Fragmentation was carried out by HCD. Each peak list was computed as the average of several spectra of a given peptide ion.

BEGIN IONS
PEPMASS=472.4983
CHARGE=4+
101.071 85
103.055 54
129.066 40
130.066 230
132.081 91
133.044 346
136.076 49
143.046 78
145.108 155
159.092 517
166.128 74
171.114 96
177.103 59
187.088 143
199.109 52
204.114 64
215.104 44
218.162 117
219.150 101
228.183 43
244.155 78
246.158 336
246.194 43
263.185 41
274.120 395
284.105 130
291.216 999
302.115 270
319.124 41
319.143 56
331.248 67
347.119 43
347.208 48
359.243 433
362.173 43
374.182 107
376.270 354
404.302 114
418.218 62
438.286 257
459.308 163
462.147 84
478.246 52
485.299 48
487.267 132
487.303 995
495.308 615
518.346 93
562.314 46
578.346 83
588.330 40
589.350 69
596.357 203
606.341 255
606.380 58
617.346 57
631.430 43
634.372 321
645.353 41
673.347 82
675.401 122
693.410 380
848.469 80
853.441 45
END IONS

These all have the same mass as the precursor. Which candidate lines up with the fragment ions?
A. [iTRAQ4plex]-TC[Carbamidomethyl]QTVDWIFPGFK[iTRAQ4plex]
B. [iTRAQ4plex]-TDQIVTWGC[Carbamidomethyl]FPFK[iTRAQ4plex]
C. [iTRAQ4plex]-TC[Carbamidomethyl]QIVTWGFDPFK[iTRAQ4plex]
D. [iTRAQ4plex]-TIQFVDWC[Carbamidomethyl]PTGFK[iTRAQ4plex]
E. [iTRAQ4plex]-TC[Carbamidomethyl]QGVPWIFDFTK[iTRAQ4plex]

The answer is [iTRAQ4plex]-TIQFVDWC[Carbamidomethyl]PTGFK[iTRAQ4plex], option D. For the b and y ions, the match counts are 4 for A, 3 for B, 3 for C, 12 for D and 2 for E.

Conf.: 99%
Identified fragments: 291.216 (y1); 438.286 (y2); 495.308 (y3); 596.357 (y4); 693.410 (y5); 347.208 (y5²⁺); 853.441 (y6); 246.158 (b1); 359.243 (b2); 487.303 (b3); 634.372 (b4); 848.469 (b6); 578.346 (y4-H2O); 675.401 (y5-H2O); 418.218 (y6-H2O²⁺); 617.346 (b4-NH3); 218.162 (a1); 331.248 (a2); 459.308 (a3); 606.380 (a4); 171.114 (PT-CO internal); 199.109 (PT internal); 215.104 (VD internal); 274.120 (DW-CO internal); 302.115 (DW internal); 319.124 (WC[Carbamidomethyl]-CO internal); 347.119 (WC[Carbamidomethyl] internal); 362.173 (FVD internal); 462.147 (DWC[Carbamidomethyl] internal); 101.071 (Q immonium); 133.044 (C(cam) immonium); 159.092 (W immonium); 145.108 (cleaved tag)